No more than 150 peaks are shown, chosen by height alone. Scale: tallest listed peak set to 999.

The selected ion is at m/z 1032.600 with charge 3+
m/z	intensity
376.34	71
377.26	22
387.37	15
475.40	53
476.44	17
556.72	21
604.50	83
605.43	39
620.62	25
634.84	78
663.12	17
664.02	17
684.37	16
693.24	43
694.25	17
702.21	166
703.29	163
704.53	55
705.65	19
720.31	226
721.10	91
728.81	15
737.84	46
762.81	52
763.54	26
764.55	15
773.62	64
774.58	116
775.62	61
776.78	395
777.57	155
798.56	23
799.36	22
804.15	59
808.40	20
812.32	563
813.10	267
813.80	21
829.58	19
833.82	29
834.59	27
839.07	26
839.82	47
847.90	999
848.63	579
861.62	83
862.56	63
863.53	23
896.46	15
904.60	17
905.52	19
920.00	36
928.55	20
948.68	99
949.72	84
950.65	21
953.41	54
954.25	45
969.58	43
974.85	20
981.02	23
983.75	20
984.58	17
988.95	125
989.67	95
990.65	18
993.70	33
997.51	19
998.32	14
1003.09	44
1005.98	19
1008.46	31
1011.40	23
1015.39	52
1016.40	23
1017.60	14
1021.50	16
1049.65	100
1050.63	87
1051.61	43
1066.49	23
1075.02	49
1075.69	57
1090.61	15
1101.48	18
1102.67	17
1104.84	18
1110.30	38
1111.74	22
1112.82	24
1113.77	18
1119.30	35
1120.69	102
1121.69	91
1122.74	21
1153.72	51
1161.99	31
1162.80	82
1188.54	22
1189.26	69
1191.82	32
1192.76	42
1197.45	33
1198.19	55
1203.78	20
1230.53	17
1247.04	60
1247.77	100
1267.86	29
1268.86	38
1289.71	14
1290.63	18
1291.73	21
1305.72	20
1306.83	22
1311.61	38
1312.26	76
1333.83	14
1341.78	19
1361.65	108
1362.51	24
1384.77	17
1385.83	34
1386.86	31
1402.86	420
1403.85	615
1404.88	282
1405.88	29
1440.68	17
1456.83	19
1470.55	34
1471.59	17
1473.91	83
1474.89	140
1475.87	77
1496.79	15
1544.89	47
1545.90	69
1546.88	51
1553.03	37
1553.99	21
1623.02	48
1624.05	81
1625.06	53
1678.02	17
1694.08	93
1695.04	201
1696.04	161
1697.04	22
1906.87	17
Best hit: (+229.16)-WK(+229.16)PLQGVGNLAAPNAATSSAVEVK(+229.16) (0.99)
Mods: a TMT 6/10/11-plex tag on the N-terminus, a TMT 6/10/11-plex tag on K2 and a TMT 6/10/11-plex tag on K24
Formula: C131[13C]12H234N33[15N]3O39
Theoretical neutral mass: 3094.7748 Da
Explained intensity: 41%
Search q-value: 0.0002
From protein: NK-tumor recognition protein (NKTR, P30414)
Organism: Homo sapiens
Ion assignments: 376.34 is y1, 377.26 is y1 M+1, 475.40 is y2, 476.44 is y2 M+1, 604.50 is y3, 605.43 is y3 M+1, 702.21 is y12^2, 720.31 is b9^2, 773.62 is b2, 774.58 is y5, 775.62 is y5 M+1, 776.78 is b10^2, 812.32 is b11^2, 847.90 is b12^2, 861.62 is y6, 948.68 is y7, 988.95 is b15^2, 1049.65 is y8, 1111.74 is b5, 1120.69 is y9, 1121.69 is y9 M+1, 1191.82 is y10, 1267.86 is b7, 1305.72 is y11, 1306.83 is b8-H2O, 1385.83 is y12-NH3, 1386.86 is y12-NH3 M+1, 1402.86 is y12, 1473.91 is y13, 1544.89 is y14, 1623.02 is b11, 1694.08 is b12

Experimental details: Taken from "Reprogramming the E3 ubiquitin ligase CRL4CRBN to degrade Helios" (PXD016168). The analysed material came from Homo sapiens. Sample conditions: run type: fraction series; strain: Jurkat; material: cells; health: T-cell acute lymphoblastic leukemia cell line; time: 4 hours; tmt channels: vehicle (DMSO) x3, ALV1 1 µM, ALV2 1 µM; fraction: 23. The sample was digested using trypsin. Peptides were fragmented with CID and the spectra were recorded on Orbitrap Fusion Lumos. The fragment scans are low resolution (about ±0.5 m/z).